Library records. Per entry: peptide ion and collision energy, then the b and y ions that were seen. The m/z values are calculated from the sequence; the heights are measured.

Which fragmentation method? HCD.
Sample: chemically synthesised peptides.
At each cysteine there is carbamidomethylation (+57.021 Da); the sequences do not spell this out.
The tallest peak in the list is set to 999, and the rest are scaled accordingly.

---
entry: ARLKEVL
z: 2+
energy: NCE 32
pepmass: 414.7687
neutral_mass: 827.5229
mz: [598.367, 469.325, 349.221, 299.687, 132.102, 697.436, 231.170, 228.146, 341.230, 235.166]
intensity: [999, 519, 440, 390, 260, 170, 160, 130, 100, 40]
assignment: ["b5", "b4", "b6++", "b5++", "y1", "b6", "y2", "b2", "b3", "b4++"]

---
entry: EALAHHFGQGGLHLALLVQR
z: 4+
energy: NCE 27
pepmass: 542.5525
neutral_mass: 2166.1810
mz: [699.451, 656.374, 628.414, 515.330, 595.001, 402.246, 618.680, 681.404, 812.535, 549.314, 678.334, 680.053, 588.864, 754.938, 823.468, 201.087, 513.932, 490.253, 175.119, 503.628, 303.178, 406.771, 452.558, 551.627, 553.262, 659.326, 863.416]
intensity: [999, 899, 869, 529, 519, 460, 430, 400, 320, 270, 220, 220, 200, 200, 160, 150, 120, 110, 80, 80, 70, 70, 70, 60, 50, 50, 50]
assignment: ["y6", "y18+++", "y5", "y4", "y16+++", "y3", "y17+++", "y13++", "y7", "y15+++", "b13++", "y19+++", "y11++", "y14++", "y15++", "b2", "b15+++", "b14+++", "y1", "y14+++", "y2", "y7++", "b13+++", "b16+++", "b11++", "b6", "b8"]

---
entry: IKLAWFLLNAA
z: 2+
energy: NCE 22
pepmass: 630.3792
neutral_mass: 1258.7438
mz: [585.855, 985.623, 550.337, 612.387, 275.135, 161.092, 872.539, 648.372, 1099.666, 759.455, 426.307, 388.219, 501.303, 242.186, 834.451, 493.315, 1018.572, 355.270, 436.773, 1146.667, 1170.703, 905.488]
intensity: [999, 649, 609, 559, 519, 420, 410, 380, 370, 350, 280, 270, 260, 240, 210, 100, 80, 60, 40, 30, 30, 20]
assignment: ["b10++", "b8", "b9++", "b5", "y3", "y2", "b7", "y6", "b9", "b6", "b4", "y4", "y5", "b2", "y7", "b8++", "y9", "b3", "b7++", "y10", "b10", "y8"]

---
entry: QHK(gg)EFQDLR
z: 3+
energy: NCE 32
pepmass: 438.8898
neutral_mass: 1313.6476
mz: [288.203, 403.230, 531.289, 678.357, 175.119, 807.400, 266.125, 339.682, 508.263, 593.802, 319.156, 392.690]
intensity: [999, 450, 320, 190, 170, 110, 60, 20, 20, 20, 10, 10]
assignment: ["y2", "y3", "y4", "y5", "y1", "y6", "b2", "y5++", "b3", "y8++", "b4++", "b5++"]

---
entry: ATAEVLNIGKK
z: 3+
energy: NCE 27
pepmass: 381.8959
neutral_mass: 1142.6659
mz: [173.092, 672.440, 771.509, 559.356, 486.298, 332.229, 445.313, 386.258, 900.551, 450.779, 147.113, 536.822, 336.724, 275.208, 373.172, 472.240, 280.182, 971.588, 223.160]
intensity: [999, 709, 589, 549, 460, 370, 270, 260, 210, 180, 130, 110, 80, 70, 70, 40, 30, 20, 10]
assignment: ["b2", "y6", "y7", "y5", "y9++", "y3", "y4", "y7++", "y8", "y8++", "y1", "y10++", "y6++", "y2", "b4", "b5", "y5++", "y9", "y4++"]

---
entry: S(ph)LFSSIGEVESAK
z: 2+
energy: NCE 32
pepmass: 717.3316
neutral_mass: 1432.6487
mz: [1006.505, 719.357, 919.473, 832.441, 428.158, 1153.573, 305.182, 434.225, 147.113, 533.293, 281.090, 662.336, 218.150, 515.190]
intensity: [999, 749, 450, 290, 270, 210, 180, 180, 130, 130, 110, 80, 50, 30]
assignment: ["y10", "y7", "y9", "y8", "b3", "y11", "y3", "y4", "y1", "y5", "b2", "y6", "y2", "b4"]

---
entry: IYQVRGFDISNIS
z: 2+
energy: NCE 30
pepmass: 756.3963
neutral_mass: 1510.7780
mz: [1293.659, 979.500, 1092.584, 219.134, 647.333, 490.253, 1179.616, 703.875, 277.155, 864.473, 660.383, 405.213, 1107.579, 590.311]
intensity: [999, 759, 390, 260, 220, 200, 200, 170, 160, 160, 150, 140, 100, 80]
assignment: ["b11", "b8", "b9", "y2", "b11++", "b8++", "b10", "b12++", "b2", "b7", "b5", "b3", "y10", "b10++"]

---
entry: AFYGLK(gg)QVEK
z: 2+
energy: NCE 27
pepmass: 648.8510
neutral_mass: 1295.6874
mz: [539.798, 915.526, 1078.589, 219.113, 745.420, 858.504, 613.332, 503.282, 147.113, 276.155, 439.198, 382.176, 1021.547, 375.224, 458.267, 794.420, 1150.589, 511.277, 552.282, 429.756, 922.478, 1225.658]
intensity: [999, 889, 629, 340, 320, 150, 140, 130, 110, 100, 90, 80, 70, 60, 50, 50, 50, 40, 40, 30, 30, 10]
assignment: ["y8++", "y7", "y8", "b2", "y5", "y6", "y9++", "y4", "y1", "y2", "b4", "b3", "b8", "y3", "y7++", "b6", "b9", "b8++", "b5", "y6++", "b7", "y9"]

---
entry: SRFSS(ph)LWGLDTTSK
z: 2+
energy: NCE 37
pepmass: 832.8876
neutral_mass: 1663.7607
mz: [234.145, 147.113, 436.240, 335.193, 551.267, 721.373, 244.140, 907.452, 478.241, 664.351, 1001.424, 391.209, 944.403]
intensity: [999, 589, 509, 410, 300, 280, 190, 180, 150, 100, 90, 70, 60]
assignment: ["y2", "y1", "y4", "y3", "y5", "y7", "b2", "y8", "b4", "y6", "b8", "b3", "b7"]

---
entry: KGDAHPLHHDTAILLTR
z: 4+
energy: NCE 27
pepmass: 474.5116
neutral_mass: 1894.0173
mz: [502.335, 389.251, 640.810, 697.352, 615.419, 427.543, 403.863, 370.181, 276.167, 509.247, 589.648, 686.456, 693.896, 787.504, 462.933, 251.671, 554.768, 588.828, 605.292, 520.298, 175.119, 301.151, 465.237, 497.254, 255.127, 308.213, 428.725, 753.894, 372.188, 532.299, 856.442, 902.531, 195.129, 606.299, 645.370, 1039.589, 570.641, 719.383]
intensity: [999, 719, 689, 320, 300, 290, 270, 230, 220, 190, 190, 180, 180, 140, 120, 110, 100, 90, 90, 80, 70, 70, 60, 60, 50, 50, 50, 50, 30, 30, 30, 30, 20, 20, 20, 20, 10, 10]
assignment: ["y4", "y3", "b12++", "b13++", "y5", "b12+++", "b11+++", "b10+++", "y2", "b5", "y16+++", "y6", "y12++", "y7", "y12+++", "y4++", "b10++", "y10++", "b11++", "y9++", "y1", "b3", "b13+++", "b9++", "b5++", "y5++", "b8++", "b14++", "b4", "y14+++", "b8", "y8", "y3++", "b6", "y11++", "y9", "y15+++", "b7"]

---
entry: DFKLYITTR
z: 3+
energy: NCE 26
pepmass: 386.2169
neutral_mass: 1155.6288
mz: [377.214, 667.345, 490.298, 504.282, 276.167, 175.119, 653.362, 391.198, 447.774, 766.446, 189.111, 245.653, 263.103, 780.429]
intensity: [999, 340, 230, 210, 160, 100, 80, 60, 50, 40, 30, 20, 20, 20]
assignment: ["y3", "b5", "y4", "b4", "y2", "y1", "y5", "b3", "y7++", "y6", "y3++", "y4++", "b2", "b6"]

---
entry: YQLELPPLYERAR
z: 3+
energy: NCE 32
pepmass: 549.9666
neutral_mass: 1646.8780
mz: [678.885, 501.280, 622.343, 557.822, 292.129, 452.754, 742.915, 1001.553, 904.500, 175.119, 405.213, 402.257, 534.256, 694.363]
intensity: [999, 689, 310, 300, 280, 60, 50, 50, 40, 30, 30, 20, 10, 10]
assignment: ["y11++", "y8++", "y10++", "y9++", "b2", "y7++", "y12++", "y8", "y7", "y1", "b3", "y3", "b4", "y5"]